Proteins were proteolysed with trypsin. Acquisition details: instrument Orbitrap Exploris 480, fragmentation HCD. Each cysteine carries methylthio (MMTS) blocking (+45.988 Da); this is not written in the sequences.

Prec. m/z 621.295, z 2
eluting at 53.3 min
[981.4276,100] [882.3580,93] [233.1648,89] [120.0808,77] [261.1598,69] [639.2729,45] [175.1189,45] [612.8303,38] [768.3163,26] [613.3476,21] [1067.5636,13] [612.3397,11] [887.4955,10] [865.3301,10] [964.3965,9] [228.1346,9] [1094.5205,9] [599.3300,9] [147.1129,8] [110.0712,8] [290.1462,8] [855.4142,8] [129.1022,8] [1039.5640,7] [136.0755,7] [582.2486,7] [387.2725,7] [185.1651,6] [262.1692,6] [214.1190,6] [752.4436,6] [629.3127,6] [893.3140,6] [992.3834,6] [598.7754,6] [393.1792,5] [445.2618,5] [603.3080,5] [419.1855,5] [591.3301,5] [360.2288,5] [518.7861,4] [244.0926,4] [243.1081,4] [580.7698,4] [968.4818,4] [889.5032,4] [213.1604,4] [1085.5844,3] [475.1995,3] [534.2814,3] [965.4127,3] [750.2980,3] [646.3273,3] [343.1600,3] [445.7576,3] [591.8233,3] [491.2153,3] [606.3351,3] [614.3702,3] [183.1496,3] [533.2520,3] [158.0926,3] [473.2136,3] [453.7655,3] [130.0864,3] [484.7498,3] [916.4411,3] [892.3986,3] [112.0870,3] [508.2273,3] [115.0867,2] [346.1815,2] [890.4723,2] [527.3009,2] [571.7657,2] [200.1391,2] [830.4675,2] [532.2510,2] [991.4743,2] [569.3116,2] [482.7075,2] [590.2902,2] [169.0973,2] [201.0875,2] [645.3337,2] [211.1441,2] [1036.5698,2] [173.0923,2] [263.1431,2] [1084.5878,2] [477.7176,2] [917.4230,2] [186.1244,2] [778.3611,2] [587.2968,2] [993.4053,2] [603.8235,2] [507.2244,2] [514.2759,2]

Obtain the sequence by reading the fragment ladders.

With m/z 621.295 and charge 2+, the precursor has a neutral mass of 1240.575 Da.

y ladder (C-terminus first), start = water + proton (19.018):
y1 175.1189: +156.1011 = R
y2 290.1462: +115.0273 = D
y3 419.1855: +129.0393 = E
y4 582.2486: +163.0631 = Y
y5 639.2729: +57.0243 = G
y6 768.3163: +129.0434 = E
y7 882.3580: +114.0417 = N
y8 981.4276: +99.0696 = V
y9 1094.5205: +113.0929 = L/I
End of the y ladder to MH+: 147.06 = F

Reading the b ions from the N-terminus, with a proton (1.007) as the start:
b2 261.1598: +260.1525 = maybe F + L/I; order not shown
b3 360.2288: +99.0690 = V
b5 603.3080: +243.0792 = maybe D + Q, or E + N; order not shown

FLVNEGYEDR is the matched peptide, and its calculated mass is 1240.572 Da. Note that the steps do not separate L from I.

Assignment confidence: confident
Peaks accounted for:
mz,ion
112.0870,immonium R-17
120.0808,immonium F
136.0755,immonium Y
158.0926,y1-17
175.1189,y1
185.1651,internal LV-28
186.1244,internal VN-28
213.1604,internal LV
214.1190,internal VN
233.1648,a2
244.0926,internal NE
261.1598,b2
290.1462,y2
343.1600,internal VNE
360.2288,b3
419.1855,y3
482.7075,y8-17^2
491.2153,y8^2
582.2486,y4
603.3080,b5
639.2729,y5
750.2980,y6-18
768.3163,y6
865.3301,y7-17
882.3580,y7
964.3965,y8-17
981.4276,y8
1094.5205,y9